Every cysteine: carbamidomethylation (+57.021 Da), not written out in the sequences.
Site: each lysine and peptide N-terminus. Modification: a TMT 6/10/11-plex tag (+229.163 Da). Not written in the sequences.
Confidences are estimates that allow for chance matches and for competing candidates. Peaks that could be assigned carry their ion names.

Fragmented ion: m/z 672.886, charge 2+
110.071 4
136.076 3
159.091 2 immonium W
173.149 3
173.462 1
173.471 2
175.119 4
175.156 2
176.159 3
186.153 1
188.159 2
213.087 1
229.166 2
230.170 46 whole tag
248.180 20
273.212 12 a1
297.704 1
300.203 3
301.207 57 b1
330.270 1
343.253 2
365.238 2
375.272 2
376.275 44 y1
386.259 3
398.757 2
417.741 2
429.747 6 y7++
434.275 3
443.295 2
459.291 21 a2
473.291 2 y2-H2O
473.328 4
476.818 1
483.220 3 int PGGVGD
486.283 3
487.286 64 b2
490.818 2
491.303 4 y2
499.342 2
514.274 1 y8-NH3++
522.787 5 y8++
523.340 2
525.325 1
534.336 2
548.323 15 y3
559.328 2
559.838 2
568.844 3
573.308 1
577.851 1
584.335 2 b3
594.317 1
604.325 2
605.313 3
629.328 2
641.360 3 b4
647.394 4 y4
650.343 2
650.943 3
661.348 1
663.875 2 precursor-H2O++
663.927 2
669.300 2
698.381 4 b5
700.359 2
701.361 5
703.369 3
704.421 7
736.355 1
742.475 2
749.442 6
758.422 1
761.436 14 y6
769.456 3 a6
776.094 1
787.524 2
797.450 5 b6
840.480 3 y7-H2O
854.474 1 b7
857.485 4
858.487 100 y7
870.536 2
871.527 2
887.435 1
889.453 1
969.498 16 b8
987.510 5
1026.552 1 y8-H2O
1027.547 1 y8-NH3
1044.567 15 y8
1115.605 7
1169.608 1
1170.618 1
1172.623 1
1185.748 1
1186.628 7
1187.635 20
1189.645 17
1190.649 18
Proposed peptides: {"AWPGGVGDK": "high"}
Intensity explained: 66% | Source protein: Branched-chain-amino-acid aminotransferase (CTHT_0042870, G0SAN1) | Organism: Chaetomium thermophilum | Stretches of unproven order: none

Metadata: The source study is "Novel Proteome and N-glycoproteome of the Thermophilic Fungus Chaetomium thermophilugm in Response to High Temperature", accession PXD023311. Organism: Thermochaetoides thermophila. Proteolysis was carried out with trypsin. Instrument = Q Exactive Plus; fragmentation = HCD.